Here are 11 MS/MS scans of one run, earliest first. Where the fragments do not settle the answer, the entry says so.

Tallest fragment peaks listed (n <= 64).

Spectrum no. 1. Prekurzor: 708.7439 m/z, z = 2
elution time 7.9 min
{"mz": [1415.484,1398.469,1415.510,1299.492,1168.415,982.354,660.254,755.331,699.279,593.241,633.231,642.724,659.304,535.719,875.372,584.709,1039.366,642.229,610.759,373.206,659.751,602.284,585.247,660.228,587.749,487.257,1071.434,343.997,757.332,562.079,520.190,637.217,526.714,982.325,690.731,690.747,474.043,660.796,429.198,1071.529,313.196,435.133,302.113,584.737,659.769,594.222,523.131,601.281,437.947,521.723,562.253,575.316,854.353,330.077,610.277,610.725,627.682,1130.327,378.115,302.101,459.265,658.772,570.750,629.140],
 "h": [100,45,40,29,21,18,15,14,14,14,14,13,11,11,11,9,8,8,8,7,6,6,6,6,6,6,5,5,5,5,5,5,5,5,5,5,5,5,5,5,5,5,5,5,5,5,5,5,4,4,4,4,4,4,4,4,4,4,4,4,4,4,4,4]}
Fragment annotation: 659.304 is y6, 875.372 is y8, 373.206 is y3, 659.751 is parent-98^2, 602.284 is y5, 585.247 is y5-17, 487.257 is y4, 629.140 is b6
Peptide: GSDS[Phospho]DSEGDNPEK - 60%; GS[Phospho]DSDSEGDNPEK - 25%; GSDSDS[Phospho]EGDNPEK - 5%
Measured neutral mass: 1415.473 Da

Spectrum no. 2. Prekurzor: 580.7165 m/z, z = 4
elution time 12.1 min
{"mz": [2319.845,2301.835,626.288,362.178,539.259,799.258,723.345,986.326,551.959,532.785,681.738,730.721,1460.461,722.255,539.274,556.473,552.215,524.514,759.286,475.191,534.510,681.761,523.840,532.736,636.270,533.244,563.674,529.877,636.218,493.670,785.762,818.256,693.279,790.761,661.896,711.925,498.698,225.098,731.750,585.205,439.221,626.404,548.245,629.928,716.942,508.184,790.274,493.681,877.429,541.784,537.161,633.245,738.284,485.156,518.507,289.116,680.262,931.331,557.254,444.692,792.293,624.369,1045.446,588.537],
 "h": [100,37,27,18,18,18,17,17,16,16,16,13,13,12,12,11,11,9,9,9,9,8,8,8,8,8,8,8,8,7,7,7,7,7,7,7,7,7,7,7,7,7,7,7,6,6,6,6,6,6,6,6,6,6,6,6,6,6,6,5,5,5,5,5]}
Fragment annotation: 2319.845 is parent, 626.288 is y6, 362.178 is y7^2, 539.259 is y5, 799.258 is b12^2, 723.345 is y7, 551.959 is y18^4, 730.721 is b11^2, 1460.461 is b11, 552.215 is y18^4+i, 790.761 is b12-17^2, 508.184 is b8^2, 289.116 is internal SGGS, 1045.446 is y10-17
Peptide: DGY[Phospho]GRDRDY[Phospho]SDHPSGGSYR - 75%; DGY[Phospho]GRDRDYS[Phospho]DHPSGGSYR - 15%
Measured neutral mass: 2318.837 Da

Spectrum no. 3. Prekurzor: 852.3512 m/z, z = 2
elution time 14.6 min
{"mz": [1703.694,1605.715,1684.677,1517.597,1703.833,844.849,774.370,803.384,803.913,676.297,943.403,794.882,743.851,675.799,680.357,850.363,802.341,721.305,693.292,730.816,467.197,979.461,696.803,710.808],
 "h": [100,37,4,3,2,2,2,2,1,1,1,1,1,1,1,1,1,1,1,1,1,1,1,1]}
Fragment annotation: 1703.694 is parent, 1517.597 is y12, 676.297 is y11^2+i, 675.799 is y11^2, 850.363 is y6
Peptide: SVS[Phospho]GTDVQEEC[Carbamidomethyl]REK - 40%; S[Phospho]VSGTDVQEEC[Carbamidomethyl]REK - 15%
Measured neutral mass: 1702.688 Da

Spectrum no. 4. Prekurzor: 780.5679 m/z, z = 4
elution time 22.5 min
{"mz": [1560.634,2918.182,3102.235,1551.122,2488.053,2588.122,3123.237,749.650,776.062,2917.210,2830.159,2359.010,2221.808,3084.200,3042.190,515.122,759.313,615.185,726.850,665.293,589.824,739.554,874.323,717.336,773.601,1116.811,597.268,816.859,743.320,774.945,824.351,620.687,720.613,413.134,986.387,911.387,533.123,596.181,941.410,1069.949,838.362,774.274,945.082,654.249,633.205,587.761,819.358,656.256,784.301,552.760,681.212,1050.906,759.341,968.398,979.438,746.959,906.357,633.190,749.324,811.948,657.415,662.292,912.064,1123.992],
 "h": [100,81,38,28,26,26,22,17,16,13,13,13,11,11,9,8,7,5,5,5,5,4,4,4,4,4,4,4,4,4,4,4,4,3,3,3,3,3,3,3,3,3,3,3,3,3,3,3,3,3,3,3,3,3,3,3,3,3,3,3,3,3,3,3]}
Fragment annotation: 2488.053 is y19, 776.062 is parent-18^4, 2917.210 is y22, 2830.159 is y21, 2359.010 is y18, 515.122 is b4-18, 759.313 is y6-17, 874.323 is b7, 533.123 is b4, 552.760 is y9^2, 749.324 is y17^3, 662.292 is y5
Peptide: SDSY[Phospho]VELSQY[Phospho]RDQHFRGDNEEQEK - 70%; S[Phospho]DSYVELSQY[Phospho]RDQHFRGDNEEQEK - 15%
Measured neutral mass: 3118.242 Da

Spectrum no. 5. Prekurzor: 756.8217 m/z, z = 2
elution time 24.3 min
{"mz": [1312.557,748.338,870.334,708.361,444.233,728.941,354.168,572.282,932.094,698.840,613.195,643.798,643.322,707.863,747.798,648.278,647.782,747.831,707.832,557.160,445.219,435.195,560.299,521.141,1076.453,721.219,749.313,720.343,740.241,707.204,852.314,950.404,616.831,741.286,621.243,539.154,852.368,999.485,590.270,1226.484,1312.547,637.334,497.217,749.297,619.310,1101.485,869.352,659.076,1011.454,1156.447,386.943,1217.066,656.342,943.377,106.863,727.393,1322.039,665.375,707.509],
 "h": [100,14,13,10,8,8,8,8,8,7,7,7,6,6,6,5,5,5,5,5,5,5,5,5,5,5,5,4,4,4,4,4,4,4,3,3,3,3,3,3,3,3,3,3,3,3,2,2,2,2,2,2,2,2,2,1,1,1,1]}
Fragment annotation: 1312.557 is y11, 870.334 is b7, 572.282 is y5, 643.322 is y6, 648.278 is y11-17^2, 647.782 is y11-18^2, 747.831 is parent-18^2, 707.832 is parent-98^2, 557.160 is internal PDTY[Phospho], 852.314 is b7-18, 741.286 is internal PDTY[Phospho]LA
Peptide: EAPDTY[Phospho]LAQGPDR - 75%
Measured neutral mass: 1511.629 Da

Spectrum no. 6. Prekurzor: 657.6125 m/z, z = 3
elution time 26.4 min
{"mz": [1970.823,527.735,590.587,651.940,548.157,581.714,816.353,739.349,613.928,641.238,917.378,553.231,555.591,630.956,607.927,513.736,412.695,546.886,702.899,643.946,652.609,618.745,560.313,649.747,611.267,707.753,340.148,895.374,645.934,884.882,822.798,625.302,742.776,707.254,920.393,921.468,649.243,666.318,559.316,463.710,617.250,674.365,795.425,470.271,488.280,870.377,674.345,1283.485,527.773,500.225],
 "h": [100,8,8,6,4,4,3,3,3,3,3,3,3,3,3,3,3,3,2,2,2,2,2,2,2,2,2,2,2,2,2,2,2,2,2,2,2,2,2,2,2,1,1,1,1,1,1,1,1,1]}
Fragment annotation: 1970.823 is parent, 527.735 is b8^2, 651.940 is parent-17^3, 816.353 is y12^2, 613.928 is y14^3, 917.378 is y7, 649.747 is b9^2+i, 611.267 is b5, 340.148 is b3, 884.882 is y13^2, 920.393 is y14^2, 649.243 is b9^2, 559.316 is y5, 470.271 is y4-18, 488.280 is y4, 674.345 is y6
Peptide: MAHRDQEWY[Phospho]DAEIAR - 99%
Modified residues: phosphorylation on Y9; Calculated monoisotopic mass: 1969.8142 Da; Mass error: +0.7 ppm; Share of listed intensity explained: 63%; Measured neutral mass: 1969.816 Da

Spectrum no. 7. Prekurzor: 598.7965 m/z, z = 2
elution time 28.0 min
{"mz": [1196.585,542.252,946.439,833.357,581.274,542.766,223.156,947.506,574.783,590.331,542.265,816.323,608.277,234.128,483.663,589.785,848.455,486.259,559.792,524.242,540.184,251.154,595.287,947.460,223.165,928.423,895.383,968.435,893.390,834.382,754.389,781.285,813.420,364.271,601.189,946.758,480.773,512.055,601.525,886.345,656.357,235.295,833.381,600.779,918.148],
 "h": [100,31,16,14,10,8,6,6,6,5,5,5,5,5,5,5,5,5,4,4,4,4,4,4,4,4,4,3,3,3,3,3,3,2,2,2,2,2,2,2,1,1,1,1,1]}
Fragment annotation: 1196.585 is parent, 542.252 is y8^2, 946.439 is y7, 833.357 is y6, 223.156 is a2, 590.331 is y5, 816.323 is y6-17, 589.785 is parent-18^2, 251.154 is b2, 928.423 is y7-18
Peptide: LHLY[Phospho]NSLTR - 98%
Modified residues: phosphorylation on Y4; Calculated monoisotopic mass: 1195.5751 Da; Mass error: +2.8 ppm; Share of listed intensity explained: 60%; Measured neutral mass: 1195.578 Da

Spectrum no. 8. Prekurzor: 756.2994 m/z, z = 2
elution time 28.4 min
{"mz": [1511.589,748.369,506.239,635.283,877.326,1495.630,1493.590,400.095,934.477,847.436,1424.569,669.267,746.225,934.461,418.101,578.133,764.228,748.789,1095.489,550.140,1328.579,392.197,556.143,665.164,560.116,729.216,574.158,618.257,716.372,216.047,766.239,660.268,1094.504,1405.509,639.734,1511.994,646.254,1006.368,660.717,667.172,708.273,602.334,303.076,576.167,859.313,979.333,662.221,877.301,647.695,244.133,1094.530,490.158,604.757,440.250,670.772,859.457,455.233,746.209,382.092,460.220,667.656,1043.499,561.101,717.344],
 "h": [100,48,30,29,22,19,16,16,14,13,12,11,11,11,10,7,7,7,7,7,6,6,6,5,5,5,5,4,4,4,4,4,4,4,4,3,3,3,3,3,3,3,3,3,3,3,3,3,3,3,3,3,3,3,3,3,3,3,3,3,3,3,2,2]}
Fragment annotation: 1511.589 is parent, 748.369 is y6, 506.239 is y4, 635.283 is y5, 877.326 is b7, 400.095 is b3-18, 847.436 is y7, 1424.569 is y11, 669.267 is y10^2, 746.225 is b6-18, 934.461 is y8, 418.101 is b3, 578.133 is b4, 764.228 is b6, 550.140 is a4, 392.197 is y3, 665.164 is b5, 560.116 is b4-18, 618.257 is y5-17, 660.268 is y10-18^2, 1094.504 is y9, 1006.368 is b8, 859.313 is b7-18, 244.133 is y2-17, 460.220 is internal C[Carbamidomethyl]SVI
Peptide: SSY[Phospho]C[Carbamidomethyl]SVIENMNK - 99%
Modified residues: phosphorylation on Y3 and carbamidomethylation on C4; Calculated monoisotopic mass: 1510.5833 Da; Mass error: +0.6 ppm; Share of listed intensity explained: 68%; Measured neutral mass: 1510.584 Da

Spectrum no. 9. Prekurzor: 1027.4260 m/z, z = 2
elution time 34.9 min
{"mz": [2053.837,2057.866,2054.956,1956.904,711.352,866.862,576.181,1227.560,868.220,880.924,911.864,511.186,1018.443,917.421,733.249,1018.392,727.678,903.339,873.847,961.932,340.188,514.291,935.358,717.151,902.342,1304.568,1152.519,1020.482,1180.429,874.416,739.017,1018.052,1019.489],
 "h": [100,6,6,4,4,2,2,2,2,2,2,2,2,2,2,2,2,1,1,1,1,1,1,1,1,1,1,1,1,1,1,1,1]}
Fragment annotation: 2053.837 is parent, 711.352 is b6, 340.188 is b3, 902.342 is y8, 1152.519 is b9, 1180.429 is y10, 874.416 is b7, 1019.489 is b8-18
Peptide: LPEIEEYYDGNTSSNS[Phospho]R - 25%; LPEIEEYYDGNTSS[Phospho]NSR - 25%; LPEIEEYYDGNTS[Phospho]SNSR - 25%; LPEIEEYYDGNT[Phospho]SSNSR - 15%
Measured neutral mass: 2052.837 Da

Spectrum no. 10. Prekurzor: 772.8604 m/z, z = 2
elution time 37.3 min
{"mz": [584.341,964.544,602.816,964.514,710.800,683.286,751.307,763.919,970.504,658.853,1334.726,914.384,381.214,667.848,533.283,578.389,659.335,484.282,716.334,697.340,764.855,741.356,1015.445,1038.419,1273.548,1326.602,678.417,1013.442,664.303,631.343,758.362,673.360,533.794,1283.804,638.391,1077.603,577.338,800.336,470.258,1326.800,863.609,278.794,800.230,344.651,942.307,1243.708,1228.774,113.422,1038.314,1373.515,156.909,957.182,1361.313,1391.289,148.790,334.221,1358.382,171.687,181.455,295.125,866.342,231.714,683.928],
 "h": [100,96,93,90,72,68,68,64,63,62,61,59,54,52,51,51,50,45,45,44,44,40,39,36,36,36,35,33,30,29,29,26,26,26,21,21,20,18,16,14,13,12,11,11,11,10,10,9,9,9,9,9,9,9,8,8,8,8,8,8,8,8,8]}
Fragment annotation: 914.384 is y7, 1273.548 is b11, 1326.602 is y11, 1013.442 is y8, 631.343 is b6, 800.336 is y6
Peptide: AFVDVVNGEY[Phospho]VPR - 90%
Modified residues: phosphorylation on Y10; Calculated monoisotopic mass: 1543.7072 Da; Mass error: -0.6 ppm; Share of listed intensity explained: 10%; Measured neutral mass: 1543.706 Da

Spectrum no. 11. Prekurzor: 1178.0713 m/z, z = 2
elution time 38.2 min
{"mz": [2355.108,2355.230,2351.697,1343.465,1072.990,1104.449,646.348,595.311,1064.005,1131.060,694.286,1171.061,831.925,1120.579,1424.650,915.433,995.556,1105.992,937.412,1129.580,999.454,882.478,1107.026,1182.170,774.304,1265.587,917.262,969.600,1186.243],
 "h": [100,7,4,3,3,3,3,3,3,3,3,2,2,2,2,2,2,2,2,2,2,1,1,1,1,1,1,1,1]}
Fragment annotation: 1072.990 is y18^2, 646.348 is y5, 595.311 is b6-98, 1064.005 is y18-18^2, 831.925 is y14^2, 915.433 is y15^2, 995.556 is y8, 882.478 is y7
Peptide: LPISDS[Phospho]PPDTQEIHVIEQEK - 85%
Modified residues: phosphorylation on S6; Calculated monoisotopic mass: 2354.1043 Da; Mass error: +10.1 ppm; Share of listed intensity explained: 12%; Measured neutral mass: 2354.128 Da

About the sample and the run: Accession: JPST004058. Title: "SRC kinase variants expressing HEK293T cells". The sample derives from Homo sapiens. Experimental condition: strain: HEK293T; material: cell lysate; extract: TiO2 phosphopeptide enrichment. Protease: trypsin.